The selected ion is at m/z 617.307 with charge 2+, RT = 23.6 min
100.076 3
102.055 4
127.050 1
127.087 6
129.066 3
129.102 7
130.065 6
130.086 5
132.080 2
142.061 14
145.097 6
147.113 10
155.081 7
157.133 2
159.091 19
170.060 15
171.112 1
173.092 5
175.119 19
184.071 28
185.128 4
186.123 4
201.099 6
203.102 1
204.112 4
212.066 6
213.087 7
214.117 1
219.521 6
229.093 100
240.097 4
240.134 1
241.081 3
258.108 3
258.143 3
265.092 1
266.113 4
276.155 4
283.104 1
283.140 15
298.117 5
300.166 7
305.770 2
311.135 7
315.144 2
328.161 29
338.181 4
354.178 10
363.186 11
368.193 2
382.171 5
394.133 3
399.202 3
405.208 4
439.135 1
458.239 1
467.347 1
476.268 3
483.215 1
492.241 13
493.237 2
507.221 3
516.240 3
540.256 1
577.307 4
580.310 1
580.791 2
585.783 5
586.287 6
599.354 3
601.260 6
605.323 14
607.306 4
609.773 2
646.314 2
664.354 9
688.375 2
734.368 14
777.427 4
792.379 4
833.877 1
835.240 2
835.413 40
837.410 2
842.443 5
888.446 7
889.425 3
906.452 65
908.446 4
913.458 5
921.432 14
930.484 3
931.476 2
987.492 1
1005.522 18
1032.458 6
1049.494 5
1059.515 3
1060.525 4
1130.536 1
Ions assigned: 229.093 = b2, 906.452 = y8, 835.413 = y7, 328.161 = b3, 175.119 = y1, 1005.522 = y9, 605.323 = y5, 734.368 = y6, 492.241 = y4, 888.446 = y8-H2O, 300.166 = a3, 311.135 = b3-NH3, 155.081 = internal AT-H2O, 201.099 = a2, 212.066 = b2-NH3, 145.097 = internal AT-CO, 173.092 = internal AT, 382.171 = b4-NH3, 102.055 = Imm-E, 186.123 = internal NV-CO, 405.208 = y3, 399.202 = b4, 889.425 = y8-NH3, 214.117 = internal NV, 483.215 = b5-NH3, 171.112 = internal VA
Best match: [Carbamidomethyl]-GNVATEISTER (possible)
Observed mass: 1232.599 Da

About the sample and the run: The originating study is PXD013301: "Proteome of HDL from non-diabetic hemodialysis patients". The sample under study is from Homo sapiens. Sample details: material: HDL from plasma; clinical group: hemodialysis, non-diabetic. Proteins were cut into peptides with trypsin. Run on Q Exactive.